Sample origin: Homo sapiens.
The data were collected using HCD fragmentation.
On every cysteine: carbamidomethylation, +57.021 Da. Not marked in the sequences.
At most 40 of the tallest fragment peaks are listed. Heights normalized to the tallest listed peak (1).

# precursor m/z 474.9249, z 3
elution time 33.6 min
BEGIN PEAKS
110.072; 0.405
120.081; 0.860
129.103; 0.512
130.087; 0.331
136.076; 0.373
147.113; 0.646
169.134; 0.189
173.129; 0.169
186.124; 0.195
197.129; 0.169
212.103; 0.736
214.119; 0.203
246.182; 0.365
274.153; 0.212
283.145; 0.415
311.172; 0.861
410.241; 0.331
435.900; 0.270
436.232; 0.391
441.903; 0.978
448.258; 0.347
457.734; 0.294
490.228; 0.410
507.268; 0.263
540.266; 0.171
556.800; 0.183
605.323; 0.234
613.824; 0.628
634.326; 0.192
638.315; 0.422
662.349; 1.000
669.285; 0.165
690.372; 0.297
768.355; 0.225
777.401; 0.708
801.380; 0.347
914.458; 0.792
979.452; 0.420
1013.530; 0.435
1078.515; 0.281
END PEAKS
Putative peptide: VPNVVHSSEEVVK
Match confidence: 0.99
PTMs: none
Chemical formula: C62H103N17O21
Precursor mass error: +1.0 ppm
From protein: Ras-related protein Rab-39B (RAB39B, Q96DA2)
Neutral mass: 1421.753 Da
Peak labels: immonium H at 110.072 | y1-H2O at 129.103 | y1-NH3 at 130.087 | y1 at 147.113 | a2 at 169.134 | y3++ at 173.129 | internal-NV-CO at 186.124 | b2 at 197.129 | internal-PN at 212.103 | internal-NV at 214.119 | y2 at 246.182 | b3 at 311.172 | b4 at 410.241 | y12+++ at 441.903 | y8++ at 457.734 | y9++ at 507.268 | y10++ at 556.800 | y11++ at 613.824 | y12++ at 662.349 | y6 at 690.372 | y7 at 777.401 | y8 at 914.458 | y9 at 1013.530 | b10 at 1078.515